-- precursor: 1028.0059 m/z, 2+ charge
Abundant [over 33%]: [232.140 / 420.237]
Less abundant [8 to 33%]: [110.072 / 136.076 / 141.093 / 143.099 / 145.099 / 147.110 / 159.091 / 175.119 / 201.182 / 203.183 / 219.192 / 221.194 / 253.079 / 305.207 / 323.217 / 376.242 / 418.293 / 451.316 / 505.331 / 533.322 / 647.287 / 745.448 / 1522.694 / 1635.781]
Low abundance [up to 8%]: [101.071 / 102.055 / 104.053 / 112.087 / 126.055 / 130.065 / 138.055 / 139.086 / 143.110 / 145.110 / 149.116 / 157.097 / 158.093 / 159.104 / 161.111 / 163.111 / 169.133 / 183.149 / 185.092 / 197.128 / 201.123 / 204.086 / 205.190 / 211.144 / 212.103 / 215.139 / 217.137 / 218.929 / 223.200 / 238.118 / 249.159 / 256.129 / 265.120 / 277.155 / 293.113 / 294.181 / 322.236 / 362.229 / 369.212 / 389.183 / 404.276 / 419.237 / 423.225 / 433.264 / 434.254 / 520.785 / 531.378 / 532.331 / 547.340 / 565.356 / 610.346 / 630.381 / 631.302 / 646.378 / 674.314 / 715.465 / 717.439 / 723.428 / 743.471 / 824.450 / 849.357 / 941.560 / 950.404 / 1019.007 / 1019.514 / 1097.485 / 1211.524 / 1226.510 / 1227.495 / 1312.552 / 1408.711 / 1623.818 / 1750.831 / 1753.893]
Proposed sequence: [+304.2054]-DLPITNFTSDWNDGR - confident
PTMs: an iTRAQ 8-plex tag on the N-terminus
Chemical formula: C83[13C]7H135N24[15N]O30
Calculated mass: 2054.0012 Da
Matched intensity: 39%
Backbone bonds with an ion: 11 of 14
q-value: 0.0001
Source protein: Putative filamin-A isoform X3 (C7M84_021887, A0A423U897)
Species: Penaeus vannamei
Specificity: one end was not made by the enzyme
Order not shown by the fragments: S9-D10, W11-D13
Fragment ions: {"112.087": "Imm-R-NH3", "158.093": "y1-NH3", "159.091": "Imm-W", "175.119": "y1", "232.140": "y2", "420.237": "b1", "505.331": "a2", "533.322": "b2", "630.381": "b3", "647.287": "y5", "715.465": "a4", "743.471": "b4", "849.357": "y7", "950.404": "y8", "1019.007": "precursor-H2O^2", "1019.514": "precursor-NH3^2", "1097.485": "y9", "1211.524": "y10", "1312.552": "y11", "1408.711": "b10", "1522.694": "y13", "1635.781": "y14"}

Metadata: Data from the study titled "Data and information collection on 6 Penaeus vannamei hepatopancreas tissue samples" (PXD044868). Sample from Penaeus vannamei. Sample details: material: hepatopancreas; treatment: white spot syndrome virus infection; time: 12 h post infection. Peptides were produced with trypsin as the protease. The mass spectrometer used for acquisition was Q Exactive HF.